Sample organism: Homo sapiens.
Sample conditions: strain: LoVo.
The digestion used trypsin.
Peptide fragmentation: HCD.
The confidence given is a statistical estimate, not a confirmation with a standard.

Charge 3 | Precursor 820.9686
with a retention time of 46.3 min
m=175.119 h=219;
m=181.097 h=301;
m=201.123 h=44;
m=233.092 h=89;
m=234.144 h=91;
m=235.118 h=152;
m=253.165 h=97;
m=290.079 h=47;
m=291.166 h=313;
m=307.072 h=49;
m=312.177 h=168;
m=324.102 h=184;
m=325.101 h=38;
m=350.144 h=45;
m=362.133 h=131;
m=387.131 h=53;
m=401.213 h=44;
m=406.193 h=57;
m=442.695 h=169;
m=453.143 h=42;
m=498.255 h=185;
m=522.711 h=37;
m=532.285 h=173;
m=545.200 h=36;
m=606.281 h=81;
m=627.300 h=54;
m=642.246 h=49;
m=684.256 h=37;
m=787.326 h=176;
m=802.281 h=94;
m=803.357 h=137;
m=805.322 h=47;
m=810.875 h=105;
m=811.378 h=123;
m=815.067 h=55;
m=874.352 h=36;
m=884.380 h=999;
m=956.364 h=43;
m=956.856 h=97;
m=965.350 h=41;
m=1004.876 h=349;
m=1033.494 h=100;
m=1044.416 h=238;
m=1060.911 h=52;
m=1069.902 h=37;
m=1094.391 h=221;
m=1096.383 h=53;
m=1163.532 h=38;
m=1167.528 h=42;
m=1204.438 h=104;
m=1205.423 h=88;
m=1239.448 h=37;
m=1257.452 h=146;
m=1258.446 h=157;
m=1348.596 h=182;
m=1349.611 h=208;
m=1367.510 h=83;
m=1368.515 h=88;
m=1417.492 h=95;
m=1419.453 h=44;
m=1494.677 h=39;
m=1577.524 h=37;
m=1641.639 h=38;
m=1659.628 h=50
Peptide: YC(+57.02)EPHDYEYC(+57.02)C(+57.02)PC(+57.02)EWHR
Confidence: firm, 99%
Modified residues: carbamidomethylation on C2, carbamidomethylation on C10, carbamidomethylation on C11 and carbamidomethylation on C13
Calculated mass: 2459.8816 Da
Precursor error: +0.9 ppm
Matched intensity: 59%
Bonds covered: 14 of 16
Protein match: Flap endonuclease GEN homolog 1 (GEN1, Q17RS7)
Residues the ladder does not order: Y1-C2, H5-D6
Interpreted peaks:
m=175.119 h=219 "y1";
m=181.097 h=301 "none";
m=201.123 h=44 "none";
m=233.092 h=89 "none";
m=234.144 h=91 "none";
m=235.118 h=152 "internal PH";
m=253.165 h=97 "none";
m=290.079 h=47 "internal C(+57.02)E";
m=291.166 h=313 "none";
m=307.072 h=49 "none";
m=312.177 h=168 "y2";
m=324.102 h=184 "b2";
m=325.101 h=38 "none";
m=350.144 h=45 "internal PHD";
m=362.133 h=131 "none";
m=387.131 h=53 "internal C(+57.02)EP";
m=401.213 h=44 "none";
m=406.193 h=57 "none";
m=442.695 h=169 "y6(2+)";
m=453.143 h=42 "b3";
m=498.255 h=185 "y3";
m=522.711 h=37 "y7(2+)";
m=532.285 h=173 "none";
m=545.200 h=36 "internal HDYE";
m=606.281 h=81 "none";
m=627.300 h=54 "y4";
m=642.246 h=49 "none";
m=684.256 h=37 "y9(2+)";
m=787.326 h=176 "y5";
m=802.281 h=94 "b6";
m=803.357 h=137 "none";
m=805.322 h=47 "none";
m=810.875 h=105 "none";
m=811.378 h=123 "none";
m=815.067 h=55 "none";
m=874.352 h=36 "none";
m=884.380 h=999 "y6";
m=956.364 h=43 "y13(2+)";
m=956.856 h=97 "none";
m=965.350 h=41 "b7";
m=1004.876 h=349 "y14(2+)";
m=1033.494 h=100 "none";
m=1044.416 h=238 "y7";
m=1060.911 h=52 "none";
m=1069.902 h=37 "none";
m=1094.391 h=221 "b8";
m=1096.383 h=53 "none";
m=1163.532 h=38 "none";
m=1167.528 h=42 "none";
m=1204.438 h=104 "y8";
m=1205.423 h=88 "none";
m=1239.448 h=37 "b9-H2O";
m=1257.452 h=146 "b9";
m=1258.446 h=157 "b9 M+1";
m=1348.596 h=182 "none";
m=1349.611 h=208 "none";
m=1367.510 h=83 "y9";
m=1368.515 h=88 "y9 M+1";
m=1417.492 h=95 "b10";
m=1419.453 h=44 "none";
m=1494.677 h=39 "none";
m=1577.524 h=37 "b11";
m=1641.639 h=38 "none";
m=1659.628 h=50 "y11"
Further peaks fit a co-eluting peptide: LRFDIEGSDEADGSK, charge 2, m/z 819.88; its peaks: y2 234.144, y3 291.166, y4 406.193, b4 532.285, b9 1033.494, b12 1348.596